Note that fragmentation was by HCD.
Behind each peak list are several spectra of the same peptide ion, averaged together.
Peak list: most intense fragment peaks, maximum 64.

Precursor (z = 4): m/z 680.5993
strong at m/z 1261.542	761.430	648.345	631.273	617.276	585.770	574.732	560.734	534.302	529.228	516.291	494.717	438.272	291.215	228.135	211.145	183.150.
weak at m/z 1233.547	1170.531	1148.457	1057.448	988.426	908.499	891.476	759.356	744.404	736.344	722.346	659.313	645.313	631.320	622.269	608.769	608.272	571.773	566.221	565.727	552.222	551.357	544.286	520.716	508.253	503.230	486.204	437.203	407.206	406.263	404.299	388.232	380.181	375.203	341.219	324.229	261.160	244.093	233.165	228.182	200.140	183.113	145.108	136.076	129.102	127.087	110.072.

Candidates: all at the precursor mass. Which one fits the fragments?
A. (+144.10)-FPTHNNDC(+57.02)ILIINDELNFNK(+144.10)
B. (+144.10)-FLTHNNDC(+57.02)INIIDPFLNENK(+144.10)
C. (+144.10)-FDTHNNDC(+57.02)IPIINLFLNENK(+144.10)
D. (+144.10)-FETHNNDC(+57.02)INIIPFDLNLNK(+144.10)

Option: C; peptide: (+144.10)-FDTHNNDC(+57.02)IPIINLFLNENK(+144.10). Ion matches (b and y): 4 for A, 5 for B, 18 for C and 2 for D.

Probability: 0.99
Annotated peaks: 574.732 b8(2+), 631.273 b9(2+), 494.717 b7(2+), 291.215 y1, 183.150 IP-CO internal, 648.345 y4, 211.145 IP internal, 761.430 y5, 228.135 IN internal, 438.272 PIIN internal, 534.302 y3, 1261.542 b9, 516.291 y3-H2O, 736.344 b11(2+), 145.108 tag ion, 908.499 y6, 233.165 LF-CO internal, 200.140 IN-CO internal, 388.232 y2-NH3, 988.426 b7, 1148.457 b8, 437.203 b6(2+), 631.320 y4-NH3, 324.229 IPI internal, 407.206 b2, 566.221 b8-NH3(2+), 744.404 y5-NH3, 645.313 b4, 380.181 b5(2+), 622.269 b9-H2O(2+), 486.204 b7-NH3(2+), 110.072 imm. H, 551.357 PIINL internal, 341.219 IIN internal, 759.356 b5, 261.160 LF internal, 375.203 NLF internal, 891.476 y6-NH3, 565.727 b8-H2O(2+), 244.093 NE internal, 1233.547 a9, 508.253 b3